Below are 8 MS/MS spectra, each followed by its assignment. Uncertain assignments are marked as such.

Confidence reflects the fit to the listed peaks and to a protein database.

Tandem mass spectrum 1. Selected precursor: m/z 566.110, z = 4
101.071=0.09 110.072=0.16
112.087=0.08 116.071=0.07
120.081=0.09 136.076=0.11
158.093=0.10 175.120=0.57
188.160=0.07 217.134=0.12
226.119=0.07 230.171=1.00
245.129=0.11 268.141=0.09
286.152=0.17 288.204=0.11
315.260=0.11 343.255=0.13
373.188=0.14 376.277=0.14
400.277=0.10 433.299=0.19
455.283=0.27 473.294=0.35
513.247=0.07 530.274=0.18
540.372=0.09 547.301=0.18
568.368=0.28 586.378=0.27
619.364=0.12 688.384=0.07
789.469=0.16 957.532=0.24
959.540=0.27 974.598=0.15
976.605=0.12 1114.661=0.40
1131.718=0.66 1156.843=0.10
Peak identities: y1 +K(+229.16) = 376.277, y2 +G = 433.299, b4 = 1156.843, tag ion = 230.171
Best candidate: (+229.16)-K(+229.16)K(+229.16)LVIVGDGAC(+57.02)GK(+229.16) - probable
Intensity explained: 18%

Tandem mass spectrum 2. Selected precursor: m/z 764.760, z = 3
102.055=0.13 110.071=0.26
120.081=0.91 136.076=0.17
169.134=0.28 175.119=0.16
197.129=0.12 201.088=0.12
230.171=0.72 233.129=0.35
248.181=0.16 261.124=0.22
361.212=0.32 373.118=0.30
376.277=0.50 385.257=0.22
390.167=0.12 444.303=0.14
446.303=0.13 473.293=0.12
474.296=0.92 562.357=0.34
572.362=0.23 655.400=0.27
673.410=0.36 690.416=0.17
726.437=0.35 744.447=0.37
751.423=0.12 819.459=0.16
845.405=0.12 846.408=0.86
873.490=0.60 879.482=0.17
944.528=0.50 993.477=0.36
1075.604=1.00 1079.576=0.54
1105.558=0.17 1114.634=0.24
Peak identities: y1 +K(+229.16) = 376.277, y2 +W = 562.357, y3 +Q = 690.416, y4 +E = 819.459, y6 +PY = 1079.576, b2 +(+229.16)-TI = 444.303, b3 +Q = 572.362, b4 +T = 673.410, b5 +A = 744.447, b6 +E = 873.490, b7 +A = 944.528, b9 +LG = 1114.634, b4-H2O = 655.400, b5-H2O = 726.437, int(PYE) = 390.167, immonium E = 102.055, immonium Y = 136.076, tag ion = 230.171
Best candidate: (+229.16)-TIQTAEALGVPYEQWK(+229.16) - confident
Intensity explained: 44%

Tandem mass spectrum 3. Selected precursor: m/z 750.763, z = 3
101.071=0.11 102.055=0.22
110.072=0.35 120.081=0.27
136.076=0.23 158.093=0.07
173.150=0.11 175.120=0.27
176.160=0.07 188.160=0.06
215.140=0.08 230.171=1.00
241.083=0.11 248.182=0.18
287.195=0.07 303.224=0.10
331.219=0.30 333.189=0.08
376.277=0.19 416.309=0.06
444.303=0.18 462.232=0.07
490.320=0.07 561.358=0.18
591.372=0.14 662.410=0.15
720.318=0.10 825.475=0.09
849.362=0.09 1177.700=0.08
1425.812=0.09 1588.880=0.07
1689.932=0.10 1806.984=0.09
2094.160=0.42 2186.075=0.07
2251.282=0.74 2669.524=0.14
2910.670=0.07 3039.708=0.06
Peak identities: y1 +K(+229.16) = 376.277, y3 +GG = 490.320, y4 +A = 561.358, y8 = 1177.700, y10 +FT = 1425.812, y11 +Y = 1588.880, y13 +FA = 1806.984, b1 +(+229.16)-T = 331.219, b2 +I = 444.303, b3 +F = 591.372, b4 +A = 662.410, b5 +Y = 825.475, b11 = 1689.932, a1 = 303.224, a2 = 416.309, immonium F = 120.081, immonium Y = 136.076, tag ion = 230.171
Best candidate: (+229.16)-TIFAYFTGSK(+229.16)DAGGK(+229.16) - confident
Intensity explained: 49%; Source protein: Thioredoxin domain-containing protein 17 (TXNDC17, Q9BRA2)

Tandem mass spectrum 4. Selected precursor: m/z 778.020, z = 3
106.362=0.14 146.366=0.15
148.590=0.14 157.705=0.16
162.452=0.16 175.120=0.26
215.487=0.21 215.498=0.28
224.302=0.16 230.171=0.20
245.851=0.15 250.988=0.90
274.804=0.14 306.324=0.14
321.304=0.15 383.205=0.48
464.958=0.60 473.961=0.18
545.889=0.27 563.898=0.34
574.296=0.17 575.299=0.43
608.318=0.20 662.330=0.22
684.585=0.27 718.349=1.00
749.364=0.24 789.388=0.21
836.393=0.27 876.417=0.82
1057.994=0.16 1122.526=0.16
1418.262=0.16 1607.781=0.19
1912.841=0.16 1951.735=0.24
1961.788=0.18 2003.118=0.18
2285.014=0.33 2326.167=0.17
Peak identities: y1 +R = 175.120, y6 = 574.296, y8 +GS = 718.349, y9 +A = 789.388, y10 +S = 876.417, b4 = 575.299, b5 +S = 662.330, b6 +S = 749.364, b7 +S = 836.393, y4-NH3 = 383.205, tag ion = 230.171
Best candidate: (+229.16)-SSGNSSSSGSGSGSTSAGSSSPGAR - probable
Intensity explained: 39%; Source protein: Aspartyl/asparaginyl beta-hydroxylase (ASPH, Q12797)

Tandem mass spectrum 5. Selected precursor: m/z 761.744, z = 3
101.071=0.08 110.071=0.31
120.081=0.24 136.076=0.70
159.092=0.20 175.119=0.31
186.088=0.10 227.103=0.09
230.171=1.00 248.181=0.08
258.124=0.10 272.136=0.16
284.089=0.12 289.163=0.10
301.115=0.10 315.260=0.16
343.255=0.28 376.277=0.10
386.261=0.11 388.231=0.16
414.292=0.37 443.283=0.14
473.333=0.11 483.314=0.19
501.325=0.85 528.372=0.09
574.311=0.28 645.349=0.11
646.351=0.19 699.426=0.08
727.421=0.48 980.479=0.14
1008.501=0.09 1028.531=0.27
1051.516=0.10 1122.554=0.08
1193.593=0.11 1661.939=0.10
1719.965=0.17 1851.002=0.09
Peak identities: y1 +R = 175.119, y5 = 645.349, y8 +DFT = 1008.501, b2 +(+229.16)-VN = 443.283, y4-NH3²⁺ = 258.124, a3 = 528.372, immonium H = 110.071, immonium F = 120.081, tag ion = 230.171
Best candidate: (+229.16)-VNLIDTPGHVDFTLEVER - possible

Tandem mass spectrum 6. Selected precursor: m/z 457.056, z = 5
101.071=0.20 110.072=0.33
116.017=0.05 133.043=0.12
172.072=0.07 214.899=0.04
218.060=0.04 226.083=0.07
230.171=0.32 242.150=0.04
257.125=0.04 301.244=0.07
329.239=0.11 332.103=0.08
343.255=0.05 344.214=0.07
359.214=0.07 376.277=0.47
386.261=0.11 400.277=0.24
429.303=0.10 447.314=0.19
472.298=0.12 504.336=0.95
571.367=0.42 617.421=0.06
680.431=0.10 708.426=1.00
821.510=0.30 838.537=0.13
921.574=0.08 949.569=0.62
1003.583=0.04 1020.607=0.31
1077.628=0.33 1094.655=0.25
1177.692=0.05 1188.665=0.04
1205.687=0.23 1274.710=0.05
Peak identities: y1 +K(+229.16) = 376.277, y2 +A = 447.314, y3 +G = 504.336, y4 +I = 617.421, b1 +(+229.16)-E = 359.214, b2 +I = 472.298, b3 +V = 571.367, b4 +H = 708.426, b5 +I = 821.510, b6 +Q = 949.569, b7 +A = 1020.607, b8 +G = 1077.628, b9 +Q = 1205.687, y2-H2O = 429.303, b7-NH3 = 1003.583, b9-NH3 = 1188.665, a4 = 680.431, a6 = 921.574, a9 = 1177.692, int(GN) = 172.072, int(C(+57.02)G) = 218.060, int(IQ) = 242.150, int(QAG) = 257.125, int(C(+57.02)GN) = 332.103, immonium Q = 101.071, immonium H = 110.072, immonium C(cam) = 133.043, tag ion = 230.171
Best candidate: (+229.16)-EIVHIQAGQC(+57.02)GNQIGAK(+229.16) - possible; else (+229.16)-EIVHLQAGQC(+57.02)GNQIGAK(+229.16) - possible
The sequence fits with Ile and with Leu.

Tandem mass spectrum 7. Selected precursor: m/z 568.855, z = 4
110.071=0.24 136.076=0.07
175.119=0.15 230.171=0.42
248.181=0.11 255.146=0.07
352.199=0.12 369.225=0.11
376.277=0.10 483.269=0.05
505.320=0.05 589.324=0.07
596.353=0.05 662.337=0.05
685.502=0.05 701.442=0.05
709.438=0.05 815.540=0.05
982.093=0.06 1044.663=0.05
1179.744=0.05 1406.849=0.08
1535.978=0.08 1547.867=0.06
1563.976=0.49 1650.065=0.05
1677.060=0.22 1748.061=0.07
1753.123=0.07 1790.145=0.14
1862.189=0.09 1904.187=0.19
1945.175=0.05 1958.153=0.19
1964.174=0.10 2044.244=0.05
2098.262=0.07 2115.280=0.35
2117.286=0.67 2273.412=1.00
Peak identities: y1 +R = 175.119, y3 +PP = 369.225, y4 +N = 483.269, y5 +L = 596.353, y6 +I = 709.438, b3 +(+229.16)-VK(+229.16)E = 815.540, b7 = 1563.976, b8 +I = 1677.060, b9 +L = 1790.145, b10 +N = 1904.187, y2-NH3 = 255.146, y3-NH3 = 352.199, a7 = 1535.978, immonium Y = 136.076, tag ion = 230.171
Best candidate: (+229.16)-VK(+229.16)EYK(+229.16)VEILNPPR - confident
Intensity explained: 37%; Source protein: Ubiquitin-like domain-containing CTD phosphatase 1 (UBLCP1, Q8WVY7)

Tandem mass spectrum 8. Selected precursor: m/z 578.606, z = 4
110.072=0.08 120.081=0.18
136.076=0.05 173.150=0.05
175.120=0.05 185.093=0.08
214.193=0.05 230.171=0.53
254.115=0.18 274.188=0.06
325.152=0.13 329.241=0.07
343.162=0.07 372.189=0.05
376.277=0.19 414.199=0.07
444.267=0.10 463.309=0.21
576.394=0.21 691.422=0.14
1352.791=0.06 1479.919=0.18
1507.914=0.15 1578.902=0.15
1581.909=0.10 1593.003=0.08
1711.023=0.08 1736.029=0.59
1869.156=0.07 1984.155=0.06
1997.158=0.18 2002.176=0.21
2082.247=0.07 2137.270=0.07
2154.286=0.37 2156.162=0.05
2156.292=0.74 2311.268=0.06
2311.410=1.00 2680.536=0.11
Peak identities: y1 +K(+229.16) = 376.277, y2 +S = 463.309, y3 +L = 576.394, y4 +D = 691.422, b1 +(+229.16)-V = 329.241, b2 +D = 444.267, b7 = 1507.914, b9 +ID = 1736.029, a7 = 1479.919, p = 2311.410, immonium Y = 136.076, tag ion = 230.171
Best candidate: (+229.16)-VDK(+229.16)EK(+229.16)GYIDLSK(+229.16) - confident
Intensity explained: 49%; Source protein: Eukaryotic translation initiation factor 2 subunit 1 (EIF2S1, P05198)

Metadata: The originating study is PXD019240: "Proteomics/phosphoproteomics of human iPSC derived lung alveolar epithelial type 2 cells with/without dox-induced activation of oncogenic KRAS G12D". Sample: Homo sapiens. Proteins were cut into peptides with trypsin. Measurements were performed with Q Exactive HF-X as the instrument. Peaks come from MaxQuant's processed lists, in which most multiply charged fragments are given as 1+.